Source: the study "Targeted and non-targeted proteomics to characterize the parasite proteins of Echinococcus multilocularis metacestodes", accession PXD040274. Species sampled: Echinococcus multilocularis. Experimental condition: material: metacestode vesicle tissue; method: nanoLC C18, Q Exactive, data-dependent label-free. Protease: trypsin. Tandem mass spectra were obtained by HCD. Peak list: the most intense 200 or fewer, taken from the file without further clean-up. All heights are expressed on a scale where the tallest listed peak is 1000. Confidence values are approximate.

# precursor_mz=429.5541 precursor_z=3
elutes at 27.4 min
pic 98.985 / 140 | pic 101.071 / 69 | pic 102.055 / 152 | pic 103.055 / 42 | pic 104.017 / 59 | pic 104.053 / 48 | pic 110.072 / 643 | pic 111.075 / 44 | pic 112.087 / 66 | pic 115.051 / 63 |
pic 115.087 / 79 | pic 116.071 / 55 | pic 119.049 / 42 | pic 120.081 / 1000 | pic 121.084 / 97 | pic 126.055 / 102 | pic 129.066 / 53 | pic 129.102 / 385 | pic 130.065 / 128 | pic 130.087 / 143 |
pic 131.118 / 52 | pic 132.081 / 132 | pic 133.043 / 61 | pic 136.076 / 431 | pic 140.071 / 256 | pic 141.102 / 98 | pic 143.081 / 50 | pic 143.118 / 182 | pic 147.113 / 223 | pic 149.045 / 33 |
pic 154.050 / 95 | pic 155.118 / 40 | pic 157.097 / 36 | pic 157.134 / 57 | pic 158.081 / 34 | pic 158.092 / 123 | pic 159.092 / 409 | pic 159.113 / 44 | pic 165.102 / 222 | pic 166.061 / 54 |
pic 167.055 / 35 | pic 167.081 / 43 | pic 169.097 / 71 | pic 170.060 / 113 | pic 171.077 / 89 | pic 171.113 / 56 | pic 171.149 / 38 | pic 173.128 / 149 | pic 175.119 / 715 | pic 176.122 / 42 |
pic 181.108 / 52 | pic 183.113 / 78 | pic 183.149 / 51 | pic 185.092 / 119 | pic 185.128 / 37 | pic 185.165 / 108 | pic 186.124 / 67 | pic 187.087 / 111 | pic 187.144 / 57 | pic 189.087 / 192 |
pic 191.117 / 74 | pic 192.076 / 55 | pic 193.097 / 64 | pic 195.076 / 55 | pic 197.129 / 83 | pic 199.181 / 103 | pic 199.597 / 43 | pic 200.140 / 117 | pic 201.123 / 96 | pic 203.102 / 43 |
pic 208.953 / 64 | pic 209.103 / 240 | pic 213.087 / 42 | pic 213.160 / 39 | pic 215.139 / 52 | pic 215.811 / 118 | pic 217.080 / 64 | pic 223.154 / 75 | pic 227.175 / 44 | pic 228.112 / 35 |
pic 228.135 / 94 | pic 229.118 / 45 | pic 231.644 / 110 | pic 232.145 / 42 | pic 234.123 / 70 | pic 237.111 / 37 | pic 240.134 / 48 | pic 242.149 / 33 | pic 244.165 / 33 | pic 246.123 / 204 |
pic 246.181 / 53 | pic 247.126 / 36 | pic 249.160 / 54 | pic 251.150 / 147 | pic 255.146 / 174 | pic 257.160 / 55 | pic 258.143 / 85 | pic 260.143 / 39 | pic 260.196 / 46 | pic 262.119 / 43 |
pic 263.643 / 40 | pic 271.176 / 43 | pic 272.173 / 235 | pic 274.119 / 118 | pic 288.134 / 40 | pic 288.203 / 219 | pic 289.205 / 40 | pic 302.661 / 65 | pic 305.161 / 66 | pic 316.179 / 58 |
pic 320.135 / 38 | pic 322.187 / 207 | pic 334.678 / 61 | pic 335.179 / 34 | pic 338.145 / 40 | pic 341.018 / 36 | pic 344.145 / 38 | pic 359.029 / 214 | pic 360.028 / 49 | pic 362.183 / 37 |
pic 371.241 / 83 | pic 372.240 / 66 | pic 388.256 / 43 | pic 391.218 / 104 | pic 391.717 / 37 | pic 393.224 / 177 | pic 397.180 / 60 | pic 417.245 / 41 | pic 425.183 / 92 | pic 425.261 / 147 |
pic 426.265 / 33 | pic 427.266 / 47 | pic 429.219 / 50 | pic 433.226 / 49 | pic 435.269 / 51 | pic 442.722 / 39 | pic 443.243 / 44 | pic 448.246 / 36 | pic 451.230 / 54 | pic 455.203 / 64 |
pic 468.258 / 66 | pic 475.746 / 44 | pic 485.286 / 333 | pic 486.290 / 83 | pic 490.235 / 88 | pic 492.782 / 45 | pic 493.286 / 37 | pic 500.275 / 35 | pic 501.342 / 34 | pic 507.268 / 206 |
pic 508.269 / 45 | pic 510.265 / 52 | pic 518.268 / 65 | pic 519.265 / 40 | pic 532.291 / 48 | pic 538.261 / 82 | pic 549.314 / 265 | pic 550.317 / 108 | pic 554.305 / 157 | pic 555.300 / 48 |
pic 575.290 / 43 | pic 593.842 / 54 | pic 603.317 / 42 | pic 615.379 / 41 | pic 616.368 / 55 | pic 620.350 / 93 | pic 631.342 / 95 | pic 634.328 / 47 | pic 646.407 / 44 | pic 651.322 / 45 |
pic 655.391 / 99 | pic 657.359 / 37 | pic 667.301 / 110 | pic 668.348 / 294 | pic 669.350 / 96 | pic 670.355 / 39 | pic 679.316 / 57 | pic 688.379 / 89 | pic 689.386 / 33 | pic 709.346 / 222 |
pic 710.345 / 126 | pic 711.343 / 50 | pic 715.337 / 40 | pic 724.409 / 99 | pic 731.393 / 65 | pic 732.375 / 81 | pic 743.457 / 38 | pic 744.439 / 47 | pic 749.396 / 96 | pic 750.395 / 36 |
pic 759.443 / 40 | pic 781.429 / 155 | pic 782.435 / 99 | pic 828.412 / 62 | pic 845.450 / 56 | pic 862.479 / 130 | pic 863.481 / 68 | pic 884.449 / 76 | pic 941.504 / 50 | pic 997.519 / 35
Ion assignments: y1 = 175.119, y2 = 322.187, y3 = 393.224, y4 = 507.268, y5 = 620.350, y6 = 749.396, y7 = 862.479, y8^2 = 500.275, b2 = 217.080, b4 = 425.183, b5 = 538.261, b6 = 667.301, y1-NH3 = 158.092, y2-NH3 = 305.161, y4-NH3 = 490.235, y5-NH3 = 603.317, y6-NH3 = 732.375, y7-NH3 = 845.450, a2 = 189.087, a4 = 397.180, a5 = 510.265, internal-EAH-H2O = 320.135, internal-EAH = 338.145, internal-EAHL = 451.230, Imm-E = 102.055, Imm-H = 110.072, Imm-R-NH3 = 112.087, Imm-F = 120.081, Imm-H+i = 111.075, Imm-F+i = 121.084, y1+i = 176.122, y4+i = 508.269, y6+i = 750.395, y7+i = 863.481
Ranking: {"SEAHLELNAFR": "99%"}
PTMs: none | Molecular formula: C56H87N17O18 | Matched intensity: 27% | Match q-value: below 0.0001 | Neutral mass: 1285.640 Da
Probably co-isolated: NFKGAIGINVPR, charge 3, m/z 429.25; its peaks: b2 = 262.119, y2 = 272.173, y3 = 371.241, y4 = 485.286, b5 = 518.268, y6 = 655.391, b7 = 688.379